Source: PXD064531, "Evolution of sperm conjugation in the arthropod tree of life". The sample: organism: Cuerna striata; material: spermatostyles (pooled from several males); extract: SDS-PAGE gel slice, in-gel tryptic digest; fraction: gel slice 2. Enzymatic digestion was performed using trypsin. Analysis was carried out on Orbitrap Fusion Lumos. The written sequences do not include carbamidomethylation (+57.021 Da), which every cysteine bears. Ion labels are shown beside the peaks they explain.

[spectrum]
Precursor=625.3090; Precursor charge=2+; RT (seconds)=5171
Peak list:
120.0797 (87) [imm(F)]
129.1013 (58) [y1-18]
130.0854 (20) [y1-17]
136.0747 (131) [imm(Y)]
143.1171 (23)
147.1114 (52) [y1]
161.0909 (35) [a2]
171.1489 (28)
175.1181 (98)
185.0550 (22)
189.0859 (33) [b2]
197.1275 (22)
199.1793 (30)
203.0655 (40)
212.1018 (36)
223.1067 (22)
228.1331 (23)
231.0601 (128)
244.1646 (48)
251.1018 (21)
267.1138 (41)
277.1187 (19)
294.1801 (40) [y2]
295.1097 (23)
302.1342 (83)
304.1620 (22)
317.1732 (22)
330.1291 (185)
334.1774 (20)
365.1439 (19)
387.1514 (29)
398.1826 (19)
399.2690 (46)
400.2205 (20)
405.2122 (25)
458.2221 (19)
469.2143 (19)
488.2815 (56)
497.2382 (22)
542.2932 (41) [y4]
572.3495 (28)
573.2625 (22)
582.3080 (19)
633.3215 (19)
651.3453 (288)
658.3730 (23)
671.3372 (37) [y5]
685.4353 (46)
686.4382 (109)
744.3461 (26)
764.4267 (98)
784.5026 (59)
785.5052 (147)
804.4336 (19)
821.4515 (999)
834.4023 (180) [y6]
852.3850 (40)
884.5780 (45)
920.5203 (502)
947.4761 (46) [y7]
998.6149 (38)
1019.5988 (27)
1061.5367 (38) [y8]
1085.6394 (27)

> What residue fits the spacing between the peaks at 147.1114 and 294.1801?
The two peaks differ by 147.0687; this matches phenylalanine (F), residue mass 147.0684.

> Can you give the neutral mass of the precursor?
1248.603 Da, the result of (m/z minus 1.00728) times 2.

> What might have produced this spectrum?
- TSNIYETFFK, 0.99
Apparently also in the isolation window: DDVVGIYALER (2+), giving 175.12 y1 | 231.06 b2 | 304.16 y2 | 330.13 b3 | 488.28 y4 | 651.35 y5 | 764.43 y6 | 821.45 y7 | 920.52 y8